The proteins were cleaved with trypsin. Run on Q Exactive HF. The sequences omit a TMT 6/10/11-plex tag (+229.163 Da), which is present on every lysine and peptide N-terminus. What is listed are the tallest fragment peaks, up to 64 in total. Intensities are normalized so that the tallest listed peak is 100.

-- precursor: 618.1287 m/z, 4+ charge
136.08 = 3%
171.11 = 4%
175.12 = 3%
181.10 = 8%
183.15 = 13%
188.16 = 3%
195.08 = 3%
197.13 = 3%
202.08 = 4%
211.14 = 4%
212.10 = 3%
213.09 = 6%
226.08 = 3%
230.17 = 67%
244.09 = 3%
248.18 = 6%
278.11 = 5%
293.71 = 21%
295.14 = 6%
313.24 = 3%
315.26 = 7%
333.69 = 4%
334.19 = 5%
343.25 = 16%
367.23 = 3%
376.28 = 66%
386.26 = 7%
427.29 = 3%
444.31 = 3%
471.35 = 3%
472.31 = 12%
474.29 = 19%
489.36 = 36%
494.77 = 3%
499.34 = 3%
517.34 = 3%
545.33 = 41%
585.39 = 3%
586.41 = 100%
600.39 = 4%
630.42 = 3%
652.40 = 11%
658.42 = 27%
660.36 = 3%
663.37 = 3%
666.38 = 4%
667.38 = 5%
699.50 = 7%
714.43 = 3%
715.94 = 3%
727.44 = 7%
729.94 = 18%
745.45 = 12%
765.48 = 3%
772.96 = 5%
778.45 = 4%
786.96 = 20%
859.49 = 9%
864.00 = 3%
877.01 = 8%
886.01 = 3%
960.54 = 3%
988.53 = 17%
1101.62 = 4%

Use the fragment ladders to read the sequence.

Taking the precursor at m/z 618.1287 with its charge of 4+, we get a neutral mass of 2468.486 Da.

Reading the y ions from the C-terminus, with water plus a proton (19.018) as the start:
y1 376.28: +357.26 = K(+229.16)
y2 489.36: +113.08 = L/I
y3 586.41: +97.05 = P
y4 699.50: +113.09 = L/I
Step from the final y ion to the whole peptide (MH+): 1769.99 = residues left unassigned

Start at 1.007 (a proton) and follow the b series from the N-terminus:
b1 343.25: +342.24 = L/I with the terminal +229.16
b2 474.29: +131.04 = M
b3 545.33: +71.04 = A
b4 658.42: +113.09 = L/I
b5 745.45: +87.03 = S
b6 859.49: +114.04 = N
b7 988.53: +129.04 = E
b8 1101.62: +113.09 = L/I

Given the precursor mass, the b ion at 1101.62 and the y ion at 699.50 break bonds that are 669.38 apart: residues left unassigned

These steps get as far as LMALSNEL[669.38 Da]LPLK, leaving the gaps open. L stands for leucine or isoleucine, which have the same mass.

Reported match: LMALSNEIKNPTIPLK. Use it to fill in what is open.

- K(tmt)NPT: calculated 669.401, observed 669.38
The whole peptide comes to 2468.501 Da, against 2468.486 measured.

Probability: 0.99
Ions assigned: {"586.41": "y3", "230.17": "tag ion", "376.28": "y1", "545.33": "b3", "489.36": "y2", "658.42": "b4", "293.71": "y3++", "786.96": "b10++", "474.29": "b2", "729.94": "b9++", "988.53": "b7", "343.25": "b1", "183.15": "int. IP-CO", "745.45": "b5", "472.31": "int. KN", "859.49": "b6", "877.01": "b12-H2O++", "727.44": "b5-H2O", "315.26": "a1", "699.50": "y4", "211.14": "int. IP", "600.39": "int. EIK", "202.08": "int. SN", "1101.62": "b8", "778.45": "b10-NH3++", "960.54": "a7", "517.34": "a3", "886.01": "b12++", "212.10": "int. NP", "585.39": "int. IKN", "714.43": "int. NEIK", "471.35": "y2-H2O", "226.08": "int. NE-H2O", "630.42": "a4", "244.09": "int. NE", "444.31": "int. KN-CO"}